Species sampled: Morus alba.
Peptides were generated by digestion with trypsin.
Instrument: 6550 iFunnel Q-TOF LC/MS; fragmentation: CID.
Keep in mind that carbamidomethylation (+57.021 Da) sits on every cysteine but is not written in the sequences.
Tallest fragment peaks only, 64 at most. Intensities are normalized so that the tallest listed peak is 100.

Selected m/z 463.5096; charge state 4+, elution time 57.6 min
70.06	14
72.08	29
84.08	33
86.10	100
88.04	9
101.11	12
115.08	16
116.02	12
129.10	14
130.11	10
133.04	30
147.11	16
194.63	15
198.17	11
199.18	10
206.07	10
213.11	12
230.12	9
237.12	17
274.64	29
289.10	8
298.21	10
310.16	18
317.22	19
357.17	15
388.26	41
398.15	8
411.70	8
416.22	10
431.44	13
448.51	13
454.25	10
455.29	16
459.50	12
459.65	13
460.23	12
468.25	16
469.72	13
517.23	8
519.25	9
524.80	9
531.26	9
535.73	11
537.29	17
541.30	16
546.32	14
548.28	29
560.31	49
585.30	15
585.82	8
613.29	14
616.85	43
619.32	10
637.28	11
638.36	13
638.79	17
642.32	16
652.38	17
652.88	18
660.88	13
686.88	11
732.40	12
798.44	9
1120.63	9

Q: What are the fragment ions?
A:
147.11: y1
317.22: y3
388.26: y4
194.63: y4(2+)
548.28: y5
619.32: y6
310.16: y6(2+)
732.40: y7
642.32: y12(2+)
537.29: y15(3+)
455.29: b4
798.44: b7
468.25: b8(2+)
524.80: b9(2+)
560.31: b10(2+)
616.85: b11(2+)
652.38: b12(2+)
129.10: y1-H2O
531.26: y5-NH3
101.11: a1
289.10: int(CAG)
72.08: Imm-V
84.08: Imm-K-NH3
86.10: Imm-L/I
88.04: Imm-D
133.04: Imm-C(cam)
652.88: b12(2+)+i

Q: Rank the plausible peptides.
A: KIVNLDDHIALACAGLK - 0.99

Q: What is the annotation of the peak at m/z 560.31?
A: The ion b10(2+) gives the peak at m/z 560.31; it corresponds to the first 10 residues (KIVNLDDHIA), charge 2+.

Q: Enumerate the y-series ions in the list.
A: y1, y3, y4, y5, y6, y7, y12 and y15.

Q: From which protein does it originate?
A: Proteasome subunit alpha type (L484_026660, W9SKJ6, Morus notabilis), residues 62 to 78.